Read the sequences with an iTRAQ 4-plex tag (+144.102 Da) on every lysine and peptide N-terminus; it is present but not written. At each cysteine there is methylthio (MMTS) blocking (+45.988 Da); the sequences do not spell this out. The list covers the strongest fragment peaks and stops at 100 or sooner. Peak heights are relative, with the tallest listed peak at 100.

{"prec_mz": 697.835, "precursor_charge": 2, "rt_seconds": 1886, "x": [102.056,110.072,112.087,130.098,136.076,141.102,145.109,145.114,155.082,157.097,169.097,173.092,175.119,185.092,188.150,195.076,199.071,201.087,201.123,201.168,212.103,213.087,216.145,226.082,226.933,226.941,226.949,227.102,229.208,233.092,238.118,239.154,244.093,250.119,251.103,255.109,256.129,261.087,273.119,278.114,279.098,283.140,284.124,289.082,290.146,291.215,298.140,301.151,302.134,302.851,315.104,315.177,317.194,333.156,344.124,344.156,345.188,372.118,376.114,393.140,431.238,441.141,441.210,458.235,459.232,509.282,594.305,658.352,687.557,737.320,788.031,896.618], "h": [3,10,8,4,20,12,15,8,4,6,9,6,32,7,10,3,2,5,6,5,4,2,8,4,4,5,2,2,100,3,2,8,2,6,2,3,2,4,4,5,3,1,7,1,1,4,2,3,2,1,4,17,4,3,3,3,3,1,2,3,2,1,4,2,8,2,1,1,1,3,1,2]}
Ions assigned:
y1	175.12
y2	290.15
y4	458.24
y6	658.35
b1	216.15
b2	345.19
b3	459.23
b5	737.32
y2-NH3	273.12
y3-NH3	344.16
y4-NH3	441.21
a1	188.15
a2	317.19
a3	431.24
internal SPA-H2O	238.12
internal SPA	256.13
internal PAD	284.12
internal NYD	393.14
immonium E	102.06
immonium R-NH3	112.09
immonium Y	136.08
tag ion	145.11
Interpretation: AENYDISPADR
ID confidence: almost certain, 99%
Theoretical neutral mass: 1393.6596 Da; Source protein: Ubiquitin-like modifier-activating enzyme 1 (Uba1, Q02053); Measured neutral mass: 1393.655 Da

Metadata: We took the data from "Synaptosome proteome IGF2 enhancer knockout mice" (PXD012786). The biological source of the sample is Mus musculus. Sample conditions: strain: 129S1 background; material: striatal synaptosomes; itraq channels: wild type and Igf2 enhancer knockout striatum pools. The protease used was trypsin. Which instrument? Q Exactive.